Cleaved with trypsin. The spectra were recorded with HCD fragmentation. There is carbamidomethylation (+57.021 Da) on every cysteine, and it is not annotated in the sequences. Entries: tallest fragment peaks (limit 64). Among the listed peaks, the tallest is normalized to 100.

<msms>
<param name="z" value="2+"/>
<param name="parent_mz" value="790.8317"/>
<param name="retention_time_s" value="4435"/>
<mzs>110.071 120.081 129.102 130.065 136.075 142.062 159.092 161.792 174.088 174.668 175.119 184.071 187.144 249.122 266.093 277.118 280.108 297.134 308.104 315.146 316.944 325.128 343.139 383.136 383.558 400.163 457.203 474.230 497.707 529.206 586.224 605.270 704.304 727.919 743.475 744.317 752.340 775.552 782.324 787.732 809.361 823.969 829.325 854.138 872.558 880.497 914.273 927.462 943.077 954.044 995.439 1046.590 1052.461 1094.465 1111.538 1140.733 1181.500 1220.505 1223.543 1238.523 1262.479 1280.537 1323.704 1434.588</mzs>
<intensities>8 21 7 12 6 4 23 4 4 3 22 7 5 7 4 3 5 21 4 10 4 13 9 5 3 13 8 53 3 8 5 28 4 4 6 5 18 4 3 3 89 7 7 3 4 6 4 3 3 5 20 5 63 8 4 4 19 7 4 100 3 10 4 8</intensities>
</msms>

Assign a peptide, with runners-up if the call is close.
{"[Acetyl]-NWGEGWGFMPSDR": "99%"}

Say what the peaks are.
- 1238.523: y(11)
- 809.361: y(7)
- 1052.461: y(9)
- 474.230: y(4)
- 605.270: y(5)
- 159.092: imm W
- 175.119: y(1)
- 120.081: imm F
- 995.439: y(8)
- 1181.500: y(10)
- 752.340: y(6)
- 325.128: b(2)-18
- 400.163: b(3)
- 315.146: a(2)
- 343.139: b(2)
- 457.203: y(4)-17
- 529.206: b(4)
- 829.325: b(7)
- 1220.505: y(11)-18
- 383.136: b(3)-17
- 586.224: b(5)
- 782.324: prec-17^2

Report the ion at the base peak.
What appears at m/z 1238.523 is y(11), namely the last 11 residues (GEGWGFMPSDR), charge 1+.

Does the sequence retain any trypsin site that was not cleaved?
Zero missed sites.

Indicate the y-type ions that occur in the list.
y1, y4, y5, y6, y7, y8, y9, y10 and y11.